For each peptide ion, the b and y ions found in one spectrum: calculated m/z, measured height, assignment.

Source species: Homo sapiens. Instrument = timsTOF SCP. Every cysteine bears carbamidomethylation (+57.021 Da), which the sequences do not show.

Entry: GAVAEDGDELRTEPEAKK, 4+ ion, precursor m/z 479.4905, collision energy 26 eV
228.134, 1829 b3; 275.208, 2389 y2; 286.674, 3481 y5++; 346.245, 2301 y3
475.287, 3452 y4; 479.769, 2715 y8++; 536.311, 1918 y9++; 543.241, 1091 b6
572.340, 4453 y5; 600.833, 3657 y10++; 658.346, 3777 y11++; 672.307, 3303 b13++
686.857, 7905 y12++; 701.383, 2803 y6; 744.370, 10000 y13++; 802.430, 2095 y7
808.892, 2891 y14++; 844.410, 4543 y15++; 1343.607, 1799 b13

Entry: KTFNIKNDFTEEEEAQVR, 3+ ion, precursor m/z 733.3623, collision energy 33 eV
402.246, 7271 y3; 473.283, 4697 y4; 481.259, 5835 b8++; 545.754, 7651 y9++
602.326, 5229 y5; 604.345, 4697 b5; 669.838, 10000 b11++; 731.368, 6289 y6
733.823, 1364 y12++; 734.359, 8335 b12++; 854.413, 1742 y14++; 860.411, 5000 y7
863.402, 9165 b14++; 989.453, 4697 y8; 1035.492, 1742 y17++; 1108.579, 4470 b9

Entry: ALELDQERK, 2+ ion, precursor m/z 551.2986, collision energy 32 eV
303.214, 2356 y2; 314.171, 2219 b3; 427.255, 1479 b4; 432.257, 3342 y3
542.282, 1343 b5; 560.315, 10000 y4; 675.342, 9014 y5; 788.426, 6548 y6
917.469, 9834 y7; 955.484, 1178 b8; 1030.553, 2439 y8